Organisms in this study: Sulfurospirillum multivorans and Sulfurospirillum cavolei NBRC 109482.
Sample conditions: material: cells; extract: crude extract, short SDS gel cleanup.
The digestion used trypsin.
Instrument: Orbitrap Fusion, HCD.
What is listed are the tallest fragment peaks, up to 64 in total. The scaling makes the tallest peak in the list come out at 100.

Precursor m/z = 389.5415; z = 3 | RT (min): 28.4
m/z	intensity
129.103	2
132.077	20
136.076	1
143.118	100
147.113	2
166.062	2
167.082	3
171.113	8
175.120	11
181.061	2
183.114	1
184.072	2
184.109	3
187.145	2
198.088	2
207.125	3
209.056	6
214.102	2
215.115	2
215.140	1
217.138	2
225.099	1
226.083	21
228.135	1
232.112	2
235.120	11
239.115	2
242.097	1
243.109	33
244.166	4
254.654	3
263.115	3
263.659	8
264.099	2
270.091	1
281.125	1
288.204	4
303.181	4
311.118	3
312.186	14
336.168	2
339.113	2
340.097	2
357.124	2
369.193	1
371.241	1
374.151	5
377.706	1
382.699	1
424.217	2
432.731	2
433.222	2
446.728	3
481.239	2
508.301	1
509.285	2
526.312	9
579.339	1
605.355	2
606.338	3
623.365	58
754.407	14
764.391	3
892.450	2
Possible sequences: {"GINQMPHTLR": "99%"}
Modified residues: none
Monoisotopic mass: 1165.6026 Da
Precursor mass error: +0.1 ppm
Explained intensity: 74%
Cleavages seen: 6 of 9
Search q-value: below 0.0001
Observed mass: 1165.603 Da
Order taken from the database: G1-I2, N3-Q4, H7-T8
Fragment ions: 143.118 a2 | 623.365 y5 | 243.109 internal NQ | 312.186 y5^2 | 754.407 y6 | 235.120 internal PH | 175.120 y1 | 526.312 y4 | 263.659 y4^2 | 171.113 b2 | 374.151 internal NQM | 303.181 y5-H2O^2 | 288.204 y2 | 606.338 y5-NH3 | 254.654 y4-H2O^2 | 207.125 internal PH-CO | 605.355 y5-H2O | 433.222 y7-NH3^2 | 215.115 internal NQ-CO | 239.115 internal HT | 509.285 y4-NH3 | 336.168 internal PHT | 432.731 y7-H2O^2 | 187.145 internal TL-CO | 377.706 y6^2 | 215.140 internal TL | 228.135 internal IN | 508.301 y4-H2O | 369.193 y6-NH3^2 | 371.241 y3-H2O